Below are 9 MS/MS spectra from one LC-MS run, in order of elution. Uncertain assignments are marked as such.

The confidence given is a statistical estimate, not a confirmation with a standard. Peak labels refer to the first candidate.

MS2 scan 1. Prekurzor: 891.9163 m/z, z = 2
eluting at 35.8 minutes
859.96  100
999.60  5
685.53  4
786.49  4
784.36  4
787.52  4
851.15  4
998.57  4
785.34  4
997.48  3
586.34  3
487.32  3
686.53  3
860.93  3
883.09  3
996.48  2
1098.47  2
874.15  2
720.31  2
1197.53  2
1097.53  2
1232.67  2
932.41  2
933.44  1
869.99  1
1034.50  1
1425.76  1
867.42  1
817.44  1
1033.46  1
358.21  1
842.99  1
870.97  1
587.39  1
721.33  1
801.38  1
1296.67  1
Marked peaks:
487.32	b(2)
586.34	b(3)
587.39	b(3) isotope
685.53	b(4)
784.36	y(6)
786.49	b(5)
996.48	y(8)
998.57	b(7)
Proposed peptide: (tmt)-QEVVTPDNM(ox)C(cam)MGR with an M+1 precursor, possible; alternatively (tmt)-QEVVTPDNMC(cam)M(ox)GR with an M+1 precursor, possible

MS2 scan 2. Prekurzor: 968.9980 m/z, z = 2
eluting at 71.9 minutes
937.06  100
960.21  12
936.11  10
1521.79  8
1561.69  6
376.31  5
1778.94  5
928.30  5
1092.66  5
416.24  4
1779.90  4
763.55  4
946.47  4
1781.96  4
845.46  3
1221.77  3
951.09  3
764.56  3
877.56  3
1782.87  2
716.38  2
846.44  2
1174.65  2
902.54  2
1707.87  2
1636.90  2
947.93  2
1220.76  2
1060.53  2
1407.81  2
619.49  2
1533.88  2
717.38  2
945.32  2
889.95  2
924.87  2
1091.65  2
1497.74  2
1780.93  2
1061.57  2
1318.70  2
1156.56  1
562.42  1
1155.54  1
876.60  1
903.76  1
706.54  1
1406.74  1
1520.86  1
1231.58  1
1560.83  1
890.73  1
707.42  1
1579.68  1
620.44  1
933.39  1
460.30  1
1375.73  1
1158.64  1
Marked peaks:
376.31	y(1)
416.24	b(2)
562.42	y(2)
763.55	y(5)
846.44	b(6)
876.60	y(6)
960.21	parent-H2O^2
1156.56	b(10)-H2O
1174.65	b(10)
1220.76	y(10)
1231.58	b(11)
1521.79	y(13)
1561.69	b(14)
1636.90	y(14)
Proposed peptide: (tmt)-ADN(deam)GEEGASLGSGWK(tmt), likely; alternatively (tmt)-ADNGEEGASLGSGWK(tmt) with an M+1 precursor, unlikely

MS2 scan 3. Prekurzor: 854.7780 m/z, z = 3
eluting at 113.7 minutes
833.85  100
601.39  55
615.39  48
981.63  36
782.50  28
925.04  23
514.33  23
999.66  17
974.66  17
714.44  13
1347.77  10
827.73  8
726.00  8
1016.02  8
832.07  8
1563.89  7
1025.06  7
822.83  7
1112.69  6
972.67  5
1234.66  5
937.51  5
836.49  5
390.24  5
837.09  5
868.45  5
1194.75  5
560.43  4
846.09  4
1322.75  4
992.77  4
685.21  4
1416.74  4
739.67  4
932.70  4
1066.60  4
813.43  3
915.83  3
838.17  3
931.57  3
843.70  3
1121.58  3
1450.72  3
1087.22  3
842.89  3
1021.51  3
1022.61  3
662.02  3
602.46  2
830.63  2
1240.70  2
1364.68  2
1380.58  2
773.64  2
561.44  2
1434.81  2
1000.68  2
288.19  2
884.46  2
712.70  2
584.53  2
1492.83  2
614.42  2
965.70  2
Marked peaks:
288.19	y(2)
390.24	b(1)
514.33	y(4)
601.39	y(5)
602.46	y(5) isotope
615.39	b(3)
714.44	y(6)
726.00	b(10)^2
782.50	b(11)^2
813.43	y(14)^2
827.73	y(7)
884.46	y(8)
925.04	b(14)^2
937.51	b(6)
972.67	b(15)-H2O^2
974.66	y(17)^2
981.63	b(15)^2
999.66	y(9)
1000.68	y(9) isotope
1016.02	b(16)-H2O^2
1025.06	b(16)^2
1066.60	b(7)
1087.22	y(19)^2
1112.69	y(10)
1240.70	y(11)
1322.75	b(9)
1450.72	b(10)
1563.89	b(11)
Proposed peptide: (tmt)-C(cam)PQPPQEQQQLN(deam)GLISPELR, confident
Share of listed intensity explained: 61%
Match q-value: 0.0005
Residues the ladder does not order: P2-Q3, P4-Q6, P17-E18, L19-R20

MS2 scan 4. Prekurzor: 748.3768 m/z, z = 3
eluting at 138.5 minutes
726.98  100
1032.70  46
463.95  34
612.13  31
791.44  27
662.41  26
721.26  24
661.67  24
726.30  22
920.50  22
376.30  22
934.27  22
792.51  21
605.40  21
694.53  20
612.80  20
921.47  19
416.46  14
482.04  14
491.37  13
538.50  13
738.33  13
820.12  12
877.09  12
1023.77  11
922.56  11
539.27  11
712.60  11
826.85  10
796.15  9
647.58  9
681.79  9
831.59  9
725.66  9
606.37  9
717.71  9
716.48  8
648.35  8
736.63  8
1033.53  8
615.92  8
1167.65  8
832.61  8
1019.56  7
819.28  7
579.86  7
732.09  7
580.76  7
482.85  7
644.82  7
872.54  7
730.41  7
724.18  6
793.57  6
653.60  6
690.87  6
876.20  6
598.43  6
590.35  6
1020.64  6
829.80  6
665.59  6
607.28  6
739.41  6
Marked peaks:
376.30	y(1)
416.46	b(5)^2
482.04	b(6)^2
491.37	y(2)
538.50	b(7)^2
605.40	y(3)
606.37	y(3) isotope
612.13	b(8)^2
661.67	b(9)^2
694.53	b(4)
791.44	y(4)
920.50	y(5)
1019.56	y(6)
1020.64	y(6) isotope
Proposed peptide: (tmt)-TFTDHMLM(ox)VEWNDK(tmt) with an M+2 precursor, probable
Share of listed intensity explained: 27%
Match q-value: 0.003
Residues the ladder does not order: T1-D4

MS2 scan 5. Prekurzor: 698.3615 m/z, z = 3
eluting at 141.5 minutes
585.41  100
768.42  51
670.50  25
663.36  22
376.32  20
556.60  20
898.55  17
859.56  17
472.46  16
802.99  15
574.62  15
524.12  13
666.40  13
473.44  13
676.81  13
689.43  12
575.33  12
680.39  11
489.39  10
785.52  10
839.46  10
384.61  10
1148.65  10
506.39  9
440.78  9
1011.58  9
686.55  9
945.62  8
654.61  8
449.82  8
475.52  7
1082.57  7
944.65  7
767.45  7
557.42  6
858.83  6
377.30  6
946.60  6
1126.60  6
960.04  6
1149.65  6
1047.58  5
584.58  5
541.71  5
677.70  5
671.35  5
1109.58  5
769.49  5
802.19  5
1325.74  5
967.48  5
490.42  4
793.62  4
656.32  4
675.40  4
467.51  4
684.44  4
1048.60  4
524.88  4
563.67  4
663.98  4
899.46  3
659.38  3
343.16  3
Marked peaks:
506.39	b(6)^2
656.32	a(3)
663.36	b(9)^2
666.40	b(3)-H2O
684.44	b(3)
767.45	b(4)-H2O
768.42	y(6)
785.52	b(4)
839.46	y(7)
859.56	y(14)-H2O^2
898.55	b(5)
899.46	b(5) isotope
960.04	b(14)^2
967.48	y(8)
1011.58	b(6)
1082.57	y(9)
1109.58	b(7)-NH3
1126.60	b(7)
1325.74	b(9)
Proposed peptide: (tmt)-QYYTLLN(deam)QAPDMLHR, confident
Share of listed intensity explained: 31%
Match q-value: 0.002
Residues the ladder does not order: Q1-Y3, P10-H14

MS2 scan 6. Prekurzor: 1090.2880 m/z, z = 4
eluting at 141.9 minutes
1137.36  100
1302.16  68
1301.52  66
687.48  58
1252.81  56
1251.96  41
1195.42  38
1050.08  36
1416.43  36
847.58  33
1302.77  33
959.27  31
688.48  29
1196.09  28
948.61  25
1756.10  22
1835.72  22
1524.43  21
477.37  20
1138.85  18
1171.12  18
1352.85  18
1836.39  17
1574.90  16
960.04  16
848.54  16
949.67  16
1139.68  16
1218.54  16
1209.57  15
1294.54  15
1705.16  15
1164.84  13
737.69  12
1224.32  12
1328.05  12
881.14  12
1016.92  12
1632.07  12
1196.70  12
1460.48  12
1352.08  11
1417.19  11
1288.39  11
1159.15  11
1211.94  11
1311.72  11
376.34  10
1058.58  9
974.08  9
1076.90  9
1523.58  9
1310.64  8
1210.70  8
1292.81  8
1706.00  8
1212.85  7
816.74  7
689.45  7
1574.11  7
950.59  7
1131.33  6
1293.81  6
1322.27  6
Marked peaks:
376.34	y(1)
477.37	y(2)
687.48	y(4)
816.74	b(13)^2
847.58	y(5)
848.54	y(5) isotope
948.61	y(6)
949.67	y(6) isotope
959.27	b(16)^2
1016.92	b(17)^2
1195.42	b(20)^2
1209.57	y(8)
1210.70	y(8) isotope
1251.96	b(21)^2
1301.52	b(22)^2
1310.64	y(9)
1352.08	b(23)^2
1416.43	b(24)^2
1523.58	b(26)^2
1574.11	b(27)^2
1705.16	b(29)^2
1835.72	b(31)^2
Proposed peptide: (tmt)-QC(cam)GLQ(deam)ADREADGTEGVDEDIIVTQSQTNFTC(cam)PITK(tmt) with an M+2 precursor, possible; alternatively (tmt)-Q(deam)C(cam)GLQADREADGTEGVDEDIIVTQSQTNFTC(cam)PITK(tmt) with an M+2 precursor, unlikely; alternatively (tmt)-QC(cam)GLQADREADGTEGVDEDIIVTQSQTNFTC(cam)PITK(tmt) with an M+3 precursor, unlikely

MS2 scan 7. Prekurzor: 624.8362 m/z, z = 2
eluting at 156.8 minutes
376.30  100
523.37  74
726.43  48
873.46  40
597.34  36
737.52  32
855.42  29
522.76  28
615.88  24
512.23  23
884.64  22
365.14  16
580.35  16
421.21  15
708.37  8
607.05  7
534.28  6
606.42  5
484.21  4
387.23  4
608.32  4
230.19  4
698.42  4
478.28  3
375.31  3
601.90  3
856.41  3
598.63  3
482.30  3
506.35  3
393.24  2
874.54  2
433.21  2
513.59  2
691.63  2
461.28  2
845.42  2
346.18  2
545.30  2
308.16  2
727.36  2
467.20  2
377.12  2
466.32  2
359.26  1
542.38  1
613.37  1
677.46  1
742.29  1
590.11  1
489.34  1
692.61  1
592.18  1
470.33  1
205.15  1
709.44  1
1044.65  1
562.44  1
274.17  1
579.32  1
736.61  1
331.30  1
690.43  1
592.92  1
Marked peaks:
365.14	b(3)
376.30	y(1)
377.12	y(1) isotope
484.21	a(4)
506.35	y(2)-NH3
512.23	b(4)
522.76	y(6)^2
523.37	y(2)
597.34	a(5)
606.42	y(3)-H2O
608.32	b(5)-NH3
615.88	parent-H2O^2
698.42	a(6)
708.37	b(6)-H2O
709.44	b(6)-H2O isotope
726.43	b(6)
727.36	b(6) isotope
737.52	y(4)
855.42	b(7)-H2O
873.46	b(7)
874.54	b(7) isotope
884.64	y(5)
Proposed peptide: GFC(cam)FITFK(tmt), confident
Share of listed intensity explained: 82%
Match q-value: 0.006
Residues the ladder does not order: G1-F2, I5-T6

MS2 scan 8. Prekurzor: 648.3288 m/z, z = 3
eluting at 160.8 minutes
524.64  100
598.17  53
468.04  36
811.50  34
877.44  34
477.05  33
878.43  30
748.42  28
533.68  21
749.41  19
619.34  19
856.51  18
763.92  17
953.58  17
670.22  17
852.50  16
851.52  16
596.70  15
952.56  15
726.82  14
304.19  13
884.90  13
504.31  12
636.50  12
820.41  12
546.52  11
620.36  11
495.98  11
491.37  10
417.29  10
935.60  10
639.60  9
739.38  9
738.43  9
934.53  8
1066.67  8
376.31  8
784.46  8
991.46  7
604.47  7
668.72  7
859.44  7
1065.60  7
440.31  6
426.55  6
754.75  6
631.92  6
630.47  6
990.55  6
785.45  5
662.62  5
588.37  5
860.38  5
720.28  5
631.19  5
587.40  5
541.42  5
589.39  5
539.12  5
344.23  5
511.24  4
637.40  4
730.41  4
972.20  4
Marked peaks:
304.19	y(2)
417.29	y(3)
477.05	b(6)^2
495.98	y(8)^2
504.31	y(4)
524.64	b(7)-H2O^2
533.68	b(7)^2
546.52	y(9)^2
598.17	b(8)^2
619.34	y(5)
662.62	b(9)^2
730.41	y(6)-H2O
738.43	b(4)
748.42	y(6)
851.52	b(5)
859.44	y(7)-H2O
877.44	y(7)
934.53	b(6)-H2O
952.56	b(6)
990.55	y(8)
1065.60	b(7)
Proposed peptide: (tmt)-TFMEITLEEDSIER with an M+1 precursor, confident
Share of listed intensity explained: 48%
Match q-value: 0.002
Residues the ladder does not order: T1-E4, E13-R14

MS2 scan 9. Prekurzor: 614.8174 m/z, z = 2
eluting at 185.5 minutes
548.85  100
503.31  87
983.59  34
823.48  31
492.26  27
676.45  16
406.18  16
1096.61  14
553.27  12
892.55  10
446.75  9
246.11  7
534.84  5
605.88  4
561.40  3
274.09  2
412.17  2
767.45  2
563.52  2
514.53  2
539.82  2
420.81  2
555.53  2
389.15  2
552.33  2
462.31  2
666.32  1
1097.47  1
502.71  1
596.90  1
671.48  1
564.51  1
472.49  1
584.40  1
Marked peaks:
246.11	y(2)
406.18	y(3)
462.31	b(2)
553.27	y(4)
605.88	parent-H2O^2
676.45	b(4)
767.45	y(6)
823.48	b(5)
983.59	b(6)
1096.61	b(7)
1097.47	b(7) isotope
Proposed peptide: (tmt)-MTTLFC(cam)IN, confident
Share of listed intensity explained: 34%
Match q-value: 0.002
Termini: one end was not made by the enzyme
Residues the ladder does not order: M1-T2, T3-L4

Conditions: Organism of origin: Homo sapiens. The proteins had been digested by trypsin. The instrument was Orbitrap Fusion Lumos, and the fragmentation method was CID. Fragment masses are of low resolution, good to about 0.5 m/z.